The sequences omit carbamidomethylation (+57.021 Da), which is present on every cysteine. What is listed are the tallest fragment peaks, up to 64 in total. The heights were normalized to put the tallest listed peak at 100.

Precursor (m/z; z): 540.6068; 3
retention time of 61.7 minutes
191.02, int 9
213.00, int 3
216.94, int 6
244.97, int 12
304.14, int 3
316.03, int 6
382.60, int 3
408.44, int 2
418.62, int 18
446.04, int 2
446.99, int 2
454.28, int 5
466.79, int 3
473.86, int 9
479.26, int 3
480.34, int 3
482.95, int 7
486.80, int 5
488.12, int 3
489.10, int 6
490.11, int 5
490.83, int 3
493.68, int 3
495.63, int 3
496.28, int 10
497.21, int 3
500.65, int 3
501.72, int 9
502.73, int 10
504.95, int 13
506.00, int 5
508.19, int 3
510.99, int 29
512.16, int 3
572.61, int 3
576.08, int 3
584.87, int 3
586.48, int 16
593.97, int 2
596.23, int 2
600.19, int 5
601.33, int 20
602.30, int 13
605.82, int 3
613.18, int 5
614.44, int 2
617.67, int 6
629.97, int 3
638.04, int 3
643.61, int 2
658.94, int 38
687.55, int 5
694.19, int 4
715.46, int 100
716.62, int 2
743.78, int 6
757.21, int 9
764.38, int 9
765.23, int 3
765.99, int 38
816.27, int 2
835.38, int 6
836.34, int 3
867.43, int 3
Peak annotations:
- y2 +TA, 191.02
- y3 +I, 304.14
- y9²⁺, 510.99
- b5, 600.19
- b7 +SE, 816.27
- b11²⁺, 658.94
- b12²⁺ +I, 715.46
- b13²⁺ +T, 765.99
- y9-H2O²⁺, 501.72
Putative peptide: DRVNDSECKVIITA
Probability correct: 0.99
Other possibilities: none close
PTMs: only the fixed ones
Molecular formula: C66H114N20O25S
Mass error: +0.1 ppm
Matched intensity: 44%
Bonds covered: 5 of 13
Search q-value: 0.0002
Neutral mass: 1618.799 Da

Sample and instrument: The sample was taken from Schizosaccharomyces pombe OY26. Sample details: strain: oy26; material: whole cell lysate; extract: in-gel digest with AspN. The proteins were cleaved with Asp-N. Spectra were recorded on LTQ Orbitrap Elite using CID fragmentation. The fragment scans are low resolution (about ±0.5 m/z).